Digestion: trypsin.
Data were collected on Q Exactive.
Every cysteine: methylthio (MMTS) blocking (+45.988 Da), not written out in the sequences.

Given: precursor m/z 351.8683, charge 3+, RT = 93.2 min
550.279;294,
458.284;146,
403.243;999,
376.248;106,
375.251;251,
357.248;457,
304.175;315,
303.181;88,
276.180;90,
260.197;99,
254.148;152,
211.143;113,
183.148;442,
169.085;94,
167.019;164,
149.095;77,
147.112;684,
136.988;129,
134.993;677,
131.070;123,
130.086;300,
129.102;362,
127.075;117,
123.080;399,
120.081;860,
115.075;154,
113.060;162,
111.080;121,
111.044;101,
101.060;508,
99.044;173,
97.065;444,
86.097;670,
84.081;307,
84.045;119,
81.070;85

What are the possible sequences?
- RFVM(ox)FPIK (prob. 99%)

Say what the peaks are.
immonium K-NH3 at 84.081, immonium L/I at 86.097, immonium F at 120.081, y1-H2O at 129.102, y1-NH3 at 130.086, y1 at 147.112, internal PI-CO at 183.148, internal PI at 211.143, y2 at 260.197, a2 at 276.180, b2 at 304.175, y3 at 357.248, a3 at 375.251, b3 at 403.243, b4 at 550.279

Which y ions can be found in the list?
y1, y2 and y3.

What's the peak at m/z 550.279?
m/z 550.279: b4, the first 4 residues (RFVM), charge 1+.